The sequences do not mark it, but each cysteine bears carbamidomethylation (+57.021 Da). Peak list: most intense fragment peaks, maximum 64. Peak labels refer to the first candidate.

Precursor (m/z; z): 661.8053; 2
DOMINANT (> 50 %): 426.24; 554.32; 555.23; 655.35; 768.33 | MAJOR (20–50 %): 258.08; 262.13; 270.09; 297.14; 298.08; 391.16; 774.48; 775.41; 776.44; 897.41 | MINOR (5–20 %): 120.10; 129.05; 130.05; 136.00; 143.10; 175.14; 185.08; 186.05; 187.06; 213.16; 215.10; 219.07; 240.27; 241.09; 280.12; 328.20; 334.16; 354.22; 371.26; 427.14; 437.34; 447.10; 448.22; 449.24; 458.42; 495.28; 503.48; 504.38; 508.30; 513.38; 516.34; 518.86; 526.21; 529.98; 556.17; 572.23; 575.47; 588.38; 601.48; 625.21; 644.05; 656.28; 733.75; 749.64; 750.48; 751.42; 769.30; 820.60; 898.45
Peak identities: y1 +R at 175.14 | y2 +S at 262.13 | y3 +E at 391.16 | y4 +Y at 554.32 | y5 +T at 655.35 | y5^2 at 328.20 | y6 +L at 768.33 | y7 +E at 897.41 | y8^2 +Q at 513.38 | b2 +[Gln->pyro-Glu]-QW at 298.08 | b3 +Q at 426.24 | b2-H2O at 280.12 | a2 at 270.09 | immonium Y at 136.00 | b3 13C at 427.14 | y5 13C at 656.28 | y7 13C at 898.45
Peptide candidates: {"[Gln->pyro-Glu]-QWQELTYESR": "high"}
PTMs: cyclisation to pyroglutamate on the N-terminus
Calculated mass: 1321.5939 Da
Precursor mass error: +1.6 ppm
Explained intensity: 46%
Bonds covered: 8 of 9
Neutral mass: 1321.596 Da
Order not shown by the fragments: Q1-W2

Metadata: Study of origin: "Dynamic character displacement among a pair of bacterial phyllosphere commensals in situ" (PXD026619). Organisms in this study: Rhizobium sp. Leaf68 and Sphingomonas sp. Leaf257. Enzymatic digestion was performed using trypsin. Recorded with HCD fragmentation (instrument: Orbitrap Fusion). Expect fragment mass errors of up to 0.5 m/z.